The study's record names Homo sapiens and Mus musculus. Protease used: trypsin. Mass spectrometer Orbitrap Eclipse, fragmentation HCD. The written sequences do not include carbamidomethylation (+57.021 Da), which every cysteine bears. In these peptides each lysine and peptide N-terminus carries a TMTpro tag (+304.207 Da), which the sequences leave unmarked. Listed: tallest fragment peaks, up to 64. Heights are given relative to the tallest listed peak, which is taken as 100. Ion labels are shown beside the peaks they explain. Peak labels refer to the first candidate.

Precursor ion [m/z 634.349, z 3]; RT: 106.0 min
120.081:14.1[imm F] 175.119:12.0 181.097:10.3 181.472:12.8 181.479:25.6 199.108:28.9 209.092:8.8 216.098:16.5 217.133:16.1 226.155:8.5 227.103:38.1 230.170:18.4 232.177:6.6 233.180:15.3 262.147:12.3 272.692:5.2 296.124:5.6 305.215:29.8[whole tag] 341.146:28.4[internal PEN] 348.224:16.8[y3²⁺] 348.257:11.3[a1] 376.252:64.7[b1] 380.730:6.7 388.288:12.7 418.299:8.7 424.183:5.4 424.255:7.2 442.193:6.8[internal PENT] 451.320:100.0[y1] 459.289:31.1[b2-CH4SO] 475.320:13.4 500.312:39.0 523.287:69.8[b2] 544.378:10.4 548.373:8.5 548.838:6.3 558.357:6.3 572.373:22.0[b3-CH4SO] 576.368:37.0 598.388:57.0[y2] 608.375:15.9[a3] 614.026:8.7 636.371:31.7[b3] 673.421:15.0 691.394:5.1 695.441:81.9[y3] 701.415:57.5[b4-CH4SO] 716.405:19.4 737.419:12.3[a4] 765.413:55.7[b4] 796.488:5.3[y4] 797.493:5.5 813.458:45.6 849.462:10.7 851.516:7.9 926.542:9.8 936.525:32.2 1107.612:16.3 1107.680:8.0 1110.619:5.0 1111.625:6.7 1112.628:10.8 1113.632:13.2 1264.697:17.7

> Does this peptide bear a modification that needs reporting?
Yes; oxidation on M2.

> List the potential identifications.
AM(+15.99)LEPENTPFK, probability 99%

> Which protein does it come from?
DmX-like protein 2 (DMXL2, Q8TDJ6, Homo sapiens), residues 2592 to 2602; number of other genes with the same peptide: 1.

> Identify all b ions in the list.
b1, b2, b3 and b4.

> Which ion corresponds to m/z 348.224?
m/z 348.224, ion y3²⁺, the last 3 residues (PFK), charge 2+.

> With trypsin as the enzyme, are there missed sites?
The peptide contains none.